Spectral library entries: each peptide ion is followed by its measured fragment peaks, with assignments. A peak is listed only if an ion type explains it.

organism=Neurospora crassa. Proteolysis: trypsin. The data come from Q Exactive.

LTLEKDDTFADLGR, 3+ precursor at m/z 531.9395
120.081  100 (imm(F))
158.093  19 (y1-NH3)
175.119  57 (y1)
187.144  44 (a2)
197.129  25 (b2-H2O)
215.139  28 (b2)
345.225  57 (y3)
460.254  26 (y4)
678.359  17 (y6)
779.407  15 (y7)
1009.463  23 (y9)
Estimated confidence: 0.99

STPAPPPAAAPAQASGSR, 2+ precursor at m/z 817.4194
141.103  19 (int(PA-CO))
167.118  7 (int(PP-CO))
169.098  44 (int(PA))
175.120  8 (y1)
195.114  7 (int(PP))
240.135  22 (int(PAA))
266.149  6 (int(PAP))
268.129  16 (b3-H2O)
286.141  6 (b3)
311.172  7 (int(PAAA))
357.174  6 (b4)
363.205  6 (int(PAPP))
542.281  22 (y12++)
590.809  100 (y13++)
639.331  61 (y14++)
773.390  47 (y8)
844.420  9 (y9)
915.456  19 (y10)
986.496  16 (y11)
1083.553  61 (y12)
1180.609  31 (y13)
1277.653  38 (y14)
Estimated confidence: 0.99

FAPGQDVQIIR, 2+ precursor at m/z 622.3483
101.072  21 (imm(Q))
120.081  77 (imm(F))
127.087  17 (int(PG-CO))
155.082  27 (int(PG))
175.119  57 (y1)
186.088  12 (int(GQ))
191.118  32 (a2)
199.181  31 (int(II-CO))
219.114  11 (b2)
227.176  51 (int(II))
283.141  28 (int(PGQ))
288.203  13 (y2)
398.168  19 (int(PGQD))
401.288  13 (y3)
427.248  12 (y7-H2O++)
513.291  21 (y9++)
529.346  27 (y4)
628.414  49 (y5)
743.440  40 (y6)
871.495  29 (y7)
911.490  13 (y8-NH3)
928.522  100 (y8)
1025.572  36 (y9)
Estimated confidence: 0.90

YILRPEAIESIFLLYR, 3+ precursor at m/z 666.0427
102.056  17 (imm(E))
120.081  100 (imm(F))
136.076  58 (imm(Y))
175.119  65 (y1)
249.160  27 (a2)
451.268  21 (y3)
564.355  19 (y4)
711.421  52 (y5)
772.437  18 (b6)
843.475  58 (b7)
911.542  17 (y7)
956.562  23 (b8)
Estimated confidence: 0.90